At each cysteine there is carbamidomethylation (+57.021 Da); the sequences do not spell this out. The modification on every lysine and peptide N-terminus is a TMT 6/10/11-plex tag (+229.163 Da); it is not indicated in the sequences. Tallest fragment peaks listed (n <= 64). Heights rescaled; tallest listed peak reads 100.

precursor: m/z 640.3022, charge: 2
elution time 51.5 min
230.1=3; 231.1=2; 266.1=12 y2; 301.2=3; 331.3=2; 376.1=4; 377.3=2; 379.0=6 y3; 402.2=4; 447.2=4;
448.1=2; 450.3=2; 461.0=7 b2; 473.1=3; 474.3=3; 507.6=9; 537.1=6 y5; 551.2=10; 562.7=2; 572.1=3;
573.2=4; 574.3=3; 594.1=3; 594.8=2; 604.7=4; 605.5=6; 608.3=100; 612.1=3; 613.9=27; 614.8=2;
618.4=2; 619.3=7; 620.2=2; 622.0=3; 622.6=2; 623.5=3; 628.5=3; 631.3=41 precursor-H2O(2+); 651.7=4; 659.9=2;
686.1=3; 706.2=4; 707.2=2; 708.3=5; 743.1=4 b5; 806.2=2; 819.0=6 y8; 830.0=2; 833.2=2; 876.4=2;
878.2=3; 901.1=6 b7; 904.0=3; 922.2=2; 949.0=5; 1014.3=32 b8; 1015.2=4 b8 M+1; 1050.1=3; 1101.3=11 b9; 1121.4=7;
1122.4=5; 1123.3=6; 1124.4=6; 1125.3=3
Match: ACPGQSALSC [99%]
PTMs: only the fixed ones | Elemental formula: C48[13C]4H87N14[15N]O18S2 | Precursor error: -0.1 ppm | Intensity explained: 30% | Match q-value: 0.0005 | Residues whose order the peaks leave open: A1-C2, P3-Q5, S6-A7

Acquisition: The sample analysed here came from Mus musculus. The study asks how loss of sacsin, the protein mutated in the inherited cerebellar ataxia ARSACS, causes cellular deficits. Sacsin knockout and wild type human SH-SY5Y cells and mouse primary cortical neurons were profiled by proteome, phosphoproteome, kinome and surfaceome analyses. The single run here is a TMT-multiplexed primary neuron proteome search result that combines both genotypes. The enzyme used for digestion was trypsin. Tandem mass spectra were obtained by CID. Fragment tolerance: 0.5 m/z.